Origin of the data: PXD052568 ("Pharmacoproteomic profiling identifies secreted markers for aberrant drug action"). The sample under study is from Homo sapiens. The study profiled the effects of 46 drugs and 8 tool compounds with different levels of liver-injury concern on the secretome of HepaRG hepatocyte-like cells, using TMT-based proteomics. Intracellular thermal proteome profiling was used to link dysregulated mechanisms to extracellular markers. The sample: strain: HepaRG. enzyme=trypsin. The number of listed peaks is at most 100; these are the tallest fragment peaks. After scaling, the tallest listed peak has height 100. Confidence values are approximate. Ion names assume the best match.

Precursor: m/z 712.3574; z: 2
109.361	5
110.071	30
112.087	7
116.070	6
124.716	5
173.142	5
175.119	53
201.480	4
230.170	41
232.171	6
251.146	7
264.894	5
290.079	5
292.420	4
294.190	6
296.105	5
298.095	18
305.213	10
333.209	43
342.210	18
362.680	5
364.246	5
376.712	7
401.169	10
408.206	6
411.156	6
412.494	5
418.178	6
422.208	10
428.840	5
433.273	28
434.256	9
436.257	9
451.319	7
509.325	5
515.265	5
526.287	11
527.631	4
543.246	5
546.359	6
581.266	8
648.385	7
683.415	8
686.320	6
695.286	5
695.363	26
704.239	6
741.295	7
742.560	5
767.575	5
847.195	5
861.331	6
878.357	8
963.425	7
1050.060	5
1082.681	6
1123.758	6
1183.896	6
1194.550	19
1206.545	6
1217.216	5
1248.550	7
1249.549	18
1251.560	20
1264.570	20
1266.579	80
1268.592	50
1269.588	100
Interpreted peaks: 175.119 y1 | 110.071 immonium H | 433.273 b1 | 305.213 intact tag | 683.415 b3 | 878.357 y6 | 581.266 y4 | 741.295 y5 | 112.087 immonium R-NH3 | 546.359 b2 | 861.331 y6-NH3
Proposed sequence: [TMTpro]-QLHC[Carbamidomethyl]YNER
P(correct): 95%
Mods: a TMTpro tag on the N-terminus and carbamidomethylation on C4
Precursor error: +0.3 ppm
Bond coverage: 5 of 7
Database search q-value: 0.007
Organism: Homo sapiens
Measured neutral mass: 1422.700 Da